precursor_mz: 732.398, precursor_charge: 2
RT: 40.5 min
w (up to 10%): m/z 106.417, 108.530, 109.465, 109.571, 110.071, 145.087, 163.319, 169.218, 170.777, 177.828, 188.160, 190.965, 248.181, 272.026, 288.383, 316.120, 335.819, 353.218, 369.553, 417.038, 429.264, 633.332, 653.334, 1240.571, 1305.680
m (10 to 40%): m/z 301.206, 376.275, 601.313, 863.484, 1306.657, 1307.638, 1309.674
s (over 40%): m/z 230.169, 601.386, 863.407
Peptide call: [TMT6plex]-AQGDFDPGAK[TMT6plex]
Estimated confidence: 99%
Other contenders: none in contention
Elemental formula: C59[13C]8H104N14[15N]2O20
Explained intensity: 62%
Bond coverage: 5 of 9
Protein match: Angiotensin-converting enzyme (ACE, A0ABI7Z7Y4)
Organism: Felis catus
Measured neutral mass: 1462.781 Da
Residues the ladder does not order: G3-D4, F5-D6, P7-A9
Fragment assignments:
mz,ion
376.275,y1+
601.386,y4+
863.484,y6+
301.206,b1+
429.264,b2+
601.313,b4+
863.407,b6+
230.169,intact tag

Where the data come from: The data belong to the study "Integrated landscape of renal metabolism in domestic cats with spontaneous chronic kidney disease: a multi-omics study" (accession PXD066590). The sample under study is from Felis catus. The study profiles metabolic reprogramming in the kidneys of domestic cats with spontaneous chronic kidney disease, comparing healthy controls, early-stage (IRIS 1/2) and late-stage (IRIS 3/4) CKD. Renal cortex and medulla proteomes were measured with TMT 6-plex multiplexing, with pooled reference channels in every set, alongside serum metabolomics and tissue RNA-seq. The sample: material: kidney cortex. Enzyme: trypsin. Instrument | Orbitrap Fusion Lumos.